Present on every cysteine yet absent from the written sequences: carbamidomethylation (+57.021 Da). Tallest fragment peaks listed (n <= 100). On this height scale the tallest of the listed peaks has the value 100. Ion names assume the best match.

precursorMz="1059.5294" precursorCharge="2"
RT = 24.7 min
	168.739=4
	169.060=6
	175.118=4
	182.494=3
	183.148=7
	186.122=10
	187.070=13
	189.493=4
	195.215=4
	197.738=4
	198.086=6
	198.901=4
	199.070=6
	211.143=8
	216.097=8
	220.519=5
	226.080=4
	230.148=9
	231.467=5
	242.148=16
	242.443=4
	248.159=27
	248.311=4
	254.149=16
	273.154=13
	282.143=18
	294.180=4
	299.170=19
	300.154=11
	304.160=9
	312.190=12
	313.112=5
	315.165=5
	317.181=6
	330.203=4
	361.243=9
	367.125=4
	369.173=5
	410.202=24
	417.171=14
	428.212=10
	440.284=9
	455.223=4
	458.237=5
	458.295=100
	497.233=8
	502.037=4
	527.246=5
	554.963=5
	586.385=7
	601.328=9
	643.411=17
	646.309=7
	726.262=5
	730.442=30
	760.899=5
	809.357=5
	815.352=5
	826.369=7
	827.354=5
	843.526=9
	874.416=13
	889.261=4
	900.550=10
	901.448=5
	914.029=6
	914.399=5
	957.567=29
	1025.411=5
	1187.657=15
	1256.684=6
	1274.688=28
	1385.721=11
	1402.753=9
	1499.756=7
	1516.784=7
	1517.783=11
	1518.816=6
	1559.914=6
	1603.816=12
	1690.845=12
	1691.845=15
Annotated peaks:
169.06	b2-18
183.15	internal PL-28
186.12	internal GK
187.07	b2
198.09	internal QS-18
211.14	internal PL
216.10	internal QS
230.15	y2-18
242.15	internal LQ
248.16	y2
273.15	internal SGK
282.14	b3-18
294.18	internal PLT-18
299.17	internal GLQ
300.15	b3
312.19	internal PLT
315.17	internal GGLS
361.24	y3
410.20	b4-18
417.17	internal QSSN
428.21	b4
440.28	y4-18
458.30	y4
497.23	b5-18
586.39	y5
643.41	y6
730.44	y7
826.37	b8-18
827.35	b8-17
843.53	y8
900.55	y9
901.45	y18-17^2
957.57	y10
1187.66	y12
1256.68	y13-18
1274.69	y13
1385.72	y14-17
1402.75	y14
1499.76	y15-17
1516.78	y15
1517.78	y15 isotope
1603.82	y16
1690.85	y17
1691.85	y17 isotope
Proposed peptides:
1. EGLQSSNQSETGGLSGKPLTK: 0.99
Modifications: none
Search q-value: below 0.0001
Protein: Dihydroorotate dehydrogenase (quinone) (pyrD, A5FHT2)
Protein's organism: Flavobacterium johnsoniae
Order not shown by the fragments: E1-G2, E10-T11, T20-K21

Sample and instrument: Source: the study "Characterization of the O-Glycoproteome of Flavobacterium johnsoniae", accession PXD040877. Origin (species): Flavobacterium johnsoniae UW101. Proteins were cut into peptides with trypsin. Measured on Orbitrap Fusion Lumos.